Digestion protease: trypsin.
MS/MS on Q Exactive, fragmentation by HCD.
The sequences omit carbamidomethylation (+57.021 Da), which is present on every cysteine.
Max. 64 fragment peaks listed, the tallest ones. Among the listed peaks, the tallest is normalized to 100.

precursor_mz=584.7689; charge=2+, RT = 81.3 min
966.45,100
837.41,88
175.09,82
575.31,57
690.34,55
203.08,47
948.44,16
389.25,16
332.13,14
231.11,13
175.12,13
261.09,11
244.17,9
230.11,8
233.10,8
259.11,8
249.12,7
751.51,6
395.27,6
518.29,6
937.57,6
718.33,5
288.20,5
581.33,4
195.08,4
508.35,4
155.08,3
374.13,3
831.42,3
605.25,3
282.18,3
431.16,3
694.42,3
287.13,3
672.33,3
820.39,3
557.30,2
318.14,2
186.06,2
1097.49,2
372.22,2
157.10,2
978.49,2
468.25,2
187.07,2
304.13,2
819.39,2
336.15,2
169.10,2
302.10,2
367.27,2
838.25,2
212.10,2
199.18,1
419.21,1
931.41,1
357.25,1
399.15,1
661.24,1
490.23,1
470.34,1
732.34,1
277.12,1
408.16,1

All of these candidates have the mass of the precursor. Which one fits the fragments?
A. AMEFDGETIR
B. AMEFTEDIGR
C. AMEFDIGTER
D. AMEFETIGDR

A fits best. Totals of matched b and y ions: 12 for A, 8 for B, 9 for C and 8 for D.

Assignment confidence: 0.99
What each peak is: 966.45 [y8]; 837.41 [y7]; 175.09 [a2]; 575.31 [y5]; 690.34 [y6]; 203.08 [b2]; 948.44 [y8-H2O]; 389.25 [y3]; 332.13 [b3]; 175.12 [y1]; 261.09 [int ME]; 233.10 [int ME-CO]; 259.11 [int EF-H2O]; 249.12 [int EF-CO]; 518.29 [y4]; 288.20 [y2]; 672.33 [y6-H2O]; 820.39 [y7-NH3]; 557.30 [y5-H2O]; 1097.49 [y9]; 372.22 [y3-NH3]; 187.07 [int GE]; 304.13 [a3]; 819.39 [y7-H2O]; 302.10 [int DGE]; 419.21 [y7++]; 277.12 [int EF]; 408.16 [int MEF]
Probably mixed in: STFLIDEEGR [z=2] - 336.15 [b3]; 490.23 [y4]; 605.25 [y5]; 718.33 [y6]; 831.42 [y7]; 978.49 [y8]